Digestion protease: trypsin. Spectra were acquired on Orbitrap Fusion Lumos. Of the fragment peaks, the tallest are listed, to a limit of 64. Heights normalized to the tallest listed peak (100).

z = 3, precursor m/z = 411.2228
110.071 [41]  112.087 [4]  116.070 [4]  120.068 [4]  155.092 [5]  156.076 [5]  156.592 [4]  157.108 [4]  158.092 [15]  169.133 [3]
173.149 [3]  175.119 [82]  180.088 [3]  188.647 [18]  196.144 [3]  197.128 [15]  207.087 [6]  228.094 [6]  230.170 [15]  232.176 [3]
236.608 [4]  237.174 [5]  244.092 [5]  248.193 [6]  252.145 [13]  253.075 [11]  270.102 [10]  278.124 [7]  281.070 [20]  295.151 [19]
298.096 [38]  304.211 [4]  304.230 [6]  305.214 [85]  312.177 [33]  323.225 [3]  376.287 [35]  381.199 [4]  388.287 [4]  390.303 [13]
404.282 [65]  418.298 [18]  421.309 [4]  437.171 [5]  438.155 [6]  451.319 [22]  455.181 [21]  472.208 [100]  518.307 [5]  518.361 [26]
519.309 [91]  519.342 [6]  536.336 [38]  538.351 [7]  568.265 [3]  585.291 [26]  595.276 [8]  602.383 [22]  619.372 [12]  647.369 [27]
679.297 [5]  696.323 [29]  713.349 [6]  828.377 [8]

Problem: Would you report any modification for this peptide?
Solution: Yes, a TMTpro tag on the N-terminus and carbamidomethylation on C5.

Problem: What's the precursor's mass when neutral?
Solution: Computed: 1230.647 Da. Method: (m/z − 1.00728) × 3.

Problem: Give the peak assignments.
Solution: 175.12 y1; 312.18 y2; 156.59 y2^2+; 472.21 y3; 236.61 y3^2+; 585.29 y4; 713.35 y5; 828.38 y6; 404.28 b1; 519.31 b2; 647.37 b3; 157.11 y1-18; 158.09 y1-17; 295.15 y2-17; 455.18 y3-17; 228.09 y3-17^2+; 568.27 y4-17; 696.32 y5-17; 376.29 a1; 619.37 a3; 244.09 DQ internal; 270.10 C[+57.0215]H-28 internal; 298.10 C[+57.0215]H internal; 110.07 H immonium; 112.09 R-17 immonium; 305.21 whole tag

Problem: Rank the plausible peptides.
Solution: [+304.2071]-VDQIC[+57.0215]HR, 99%

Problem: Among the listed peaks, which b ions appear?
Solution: b1, b2 and b3.

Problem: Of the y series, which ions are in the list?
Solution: y1, y2, y3, y4, y5 and y6.

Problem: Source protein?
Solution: SUMO-activating enzyme subunit 1 (Sae1, Q9R1T2), residues 146 to 152.

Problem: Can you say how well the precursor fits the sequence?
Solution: Against the calculated m/z of 411.2227, the error is +0.2 ppm.